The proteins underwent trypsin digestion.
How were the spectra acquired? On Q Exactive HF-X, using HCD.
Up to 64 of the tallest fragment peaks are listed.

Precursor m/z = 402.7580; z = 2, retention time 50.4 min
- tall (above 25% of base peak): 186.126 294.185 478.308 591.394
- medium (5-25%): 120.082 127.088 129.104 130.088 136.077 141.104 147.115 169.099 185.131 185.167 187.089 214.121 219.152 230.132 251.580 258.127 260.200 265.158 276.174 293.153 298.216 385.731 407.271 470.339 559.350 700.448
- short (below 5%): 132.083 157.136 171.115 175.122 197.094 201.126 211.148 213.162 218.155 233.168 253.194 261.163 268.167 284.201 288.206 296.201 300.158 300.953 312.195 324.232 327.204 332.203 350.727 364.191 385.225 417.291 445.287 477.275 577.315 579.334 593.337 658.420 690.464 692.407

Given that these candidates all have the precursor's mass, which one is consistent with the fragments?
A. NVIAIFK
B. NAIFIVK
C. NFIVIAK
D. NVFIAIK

Select A (NVIAIFK). How many b and y ions does each candidate match? 9 for A, 2 for B, 2 for C and 6 for D.

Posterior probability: 99%
Labelled peaks:
120.082 → immonium F
129.104 → y1-H2O
130.088 → y1-NH3
147.115 → y1
157.136 → IA-CO internal
185.131 → IA internal
185.167 → VI-CO internal
186.126 → a2
197.094 → b2-NH3
213.162 → VI internal
214.121 → b2
233.168 → IF-CO internal
261.163 → IF internal
276.174 → y2-H2O
284.201 → VIA internal
294.185 → y2
296.201 → y5++
298.216 → IAI internal
327.204 → b3
332.203 → AIF internal
407.271 → y3
445.287 → IAIF internal
478.308 → y4
591.394 → y5
690.464 → y6